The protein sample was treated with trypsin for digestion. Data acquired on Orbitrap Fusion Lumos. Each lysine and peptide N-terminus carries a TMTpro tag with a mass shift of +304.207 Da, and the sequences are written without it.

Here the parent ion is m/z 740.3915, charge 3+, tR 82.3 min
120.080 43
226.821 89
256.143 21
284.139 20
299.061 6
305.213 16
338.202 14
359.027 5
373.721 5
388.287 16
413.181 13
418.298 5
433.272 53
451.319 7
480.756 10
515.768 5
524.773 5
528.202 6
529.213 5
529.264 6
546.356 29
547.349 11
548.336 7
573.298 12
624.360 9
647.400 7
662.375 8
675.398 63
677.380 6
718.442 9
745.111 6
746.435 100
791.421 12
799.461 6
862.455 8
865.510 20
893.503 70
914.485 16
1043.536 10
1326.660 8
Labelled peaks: 799.461 [y(4)] | 914.485 [y(5) +D] | 1043.536 [y(6) +E] | 1326.660 [y(8) +PW] | 433.272 [b(1) +Q] | 546.356 [b(2) +I] | 675.398 [b(3) +E] | 746.435 [b(4) +A] | 893.503 [b(5) +F] | 647.400 [a(3)] | 718.442 [a(4)] | 865.510 [a(5)] | 256.143 [internal PW-CO] | 284.139 [internal PW] | 413.181 [internal PWE] | 547.349 [internal KN] | 548.336 [internal DK] | 662.375 [internal DKN] | 677.380 [internal EDK] | 791.421 [internal EDKN] | 120.080 [imm(F)] | 305.213 [tag ion]
Best candidate: QIEAFPWEDKNAY (0.99)
Elemental formula: C91[13C]14H153N19[15N]4O29
Theoretical neutral mass: 2218.1556 Da
Precursor mass error: -1.3 ppm
Share of listed intensity explained: 71%
Species: Bdellovibrio bacteriovorus
Cleavage: one end was not made by the enzyme
Residues whose order the peaks leave open: P6-W7, K10-Y13